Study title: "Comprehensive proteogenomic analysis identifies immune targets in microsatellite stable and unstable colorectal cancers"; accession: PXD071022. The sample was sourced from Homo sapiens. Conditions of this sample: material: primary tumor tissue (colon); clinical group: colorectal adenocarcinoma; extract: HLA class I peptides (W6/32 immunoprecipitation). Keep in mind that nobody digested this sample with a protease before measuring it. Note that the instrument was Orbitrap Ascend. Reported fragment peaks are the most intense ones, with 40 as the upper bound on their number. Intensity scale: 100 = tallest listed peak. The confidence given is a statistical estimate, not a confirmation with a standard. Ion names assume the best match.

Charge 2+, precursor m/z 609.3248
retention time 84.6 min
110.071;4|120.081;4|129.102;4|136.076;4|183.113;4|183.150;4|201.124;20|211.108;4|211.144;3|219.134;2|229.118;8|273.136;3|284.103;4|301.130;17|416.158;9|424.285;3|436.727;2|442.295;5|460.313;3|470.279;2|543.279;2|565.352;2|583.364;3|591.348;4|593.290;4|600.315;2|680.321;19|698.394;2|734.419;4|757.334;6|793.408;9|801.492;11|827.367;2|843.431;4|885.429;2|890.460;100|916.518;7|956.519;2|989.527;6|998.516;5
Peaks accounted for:
593.290 → y5
680.321 → y6 +S
793.408 → y7 +L
890.460 → y8 +P
989.527 → y9 +V
229.118 → b2 +EV
436.727 → y8-H2O^2
211.108 → b2-H2O
201.124 → a2
600.315 → precursor-H2O^2
183.150 → internal PL-CO
211.144 → internal PL
Leading candidate: EVVPLSGMMVR
Confidence: confident, 99%
Mass error: +3.5 ppm
Share of listed intensity explained: 59%
Order not fixed by the main ion series: E1-V2, G7-R11
Likely also present: YHDPMLKLSI, 2+, precursor 608.82. Ions: y2 219.134, b2 301.130, b3 416.158, y4 460.313, b6 757.334, y7 801.492, b7 885.429, y8 916.518, b8 998.516